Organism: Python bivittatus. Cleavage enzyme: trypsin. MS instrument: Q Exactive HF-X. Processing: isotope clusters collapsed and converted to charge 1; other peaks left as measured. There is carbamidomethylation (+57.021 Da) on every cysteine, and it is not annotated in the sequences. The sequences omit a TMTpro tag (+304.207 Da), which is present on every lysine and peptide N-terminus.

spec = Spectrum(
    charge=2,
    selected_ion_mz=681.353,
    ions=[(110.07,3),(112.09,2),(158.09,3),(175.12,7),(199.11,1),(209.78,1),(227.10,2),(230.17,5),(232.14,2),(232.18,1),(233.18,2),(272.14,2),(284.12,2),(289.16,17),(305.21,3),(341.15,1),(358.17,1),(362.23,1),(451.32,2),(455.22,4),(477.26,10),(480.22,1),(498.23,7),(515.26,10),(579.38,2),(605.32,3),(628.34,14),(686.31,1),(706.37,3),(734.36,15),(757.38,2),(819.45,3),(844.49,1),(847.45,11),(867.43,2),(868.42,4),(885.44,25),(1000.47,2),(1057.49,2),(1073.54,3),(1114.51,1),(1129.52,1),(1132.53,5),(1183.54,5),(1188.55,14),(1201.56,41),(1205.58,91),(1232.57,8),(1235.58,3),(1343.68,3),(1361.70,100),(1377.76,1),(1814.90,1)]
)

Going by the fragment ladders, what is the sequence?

A neutral mass of 1360.691 Da follows from the precursor at m/z 681.353 with charge 2+.

y-ion ladder, read starting at the C-terminus, from H2O plus a proton (19.018):
y1 175.12: +156.10 = R
y2 232.14: +57.02 = G
y3 289.16: +57.02 = G
y5 515.26: +226.10 = possibly E + P (order not shown)
y6 628.34: +113.08 = L/I
y7 757.38: +129.04 = E
y8 885.44: +128.06 = Q
y9 1000.47: +115.03 = D
Remainder from the last y ion to MH+: 361.23 = G with the terminal +304.21

The b series goes from the N-terminus, and its starting value is a proton (1.007):
b1 362.23: +361.22 = G with the terminal +304.21
b2 477.26: +115.03 = D
b3 605.32: +128.06 = Q
b4 734.36: +129.04 = E
b5 847.45: +113.09 = L/I
b7 1073.54: +226.09 = possibly E + P (order not shown)
From the final b ion to the full peptide (MH+, water subtracted): 270.15 = possibly N + R (order not shown)

That gives GDQEL<226.09>GGR; these steps do not settle the rest. L is written for L/I.

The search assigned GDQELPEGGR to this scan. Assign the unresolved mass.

The gap of 226.09 is PE, calculated 226.095.
Whole peptide: calculated 1360.691 Da, measured 1360.691.

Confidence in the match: 99%
Ions assigned: 112.09 (Imm-R-NH3), 158.09 (y1-NH3), 175.12 (y1), 232.14 (y2), 272.14 (y3-NH3), 284.12 (int PEG), 289.16 (y3), 305.21 (intact tag), 341.15 (int PEGG), 362.23 (b1), 477.26 (b2), 498.23 (y5-NH3), 515.26 (y5), 605.32 (b3), 628.34 (y6), 706.37 (a4), 734.36 (b4), 757.38 (y7), 819.45 (a5), 847.45 (b5), 867.43 (y8-H2O), 868.42 (y8-NH3), 885.44 (y8), 1000.47 (y9), 1073.54 (b7), 1361.70 (prec)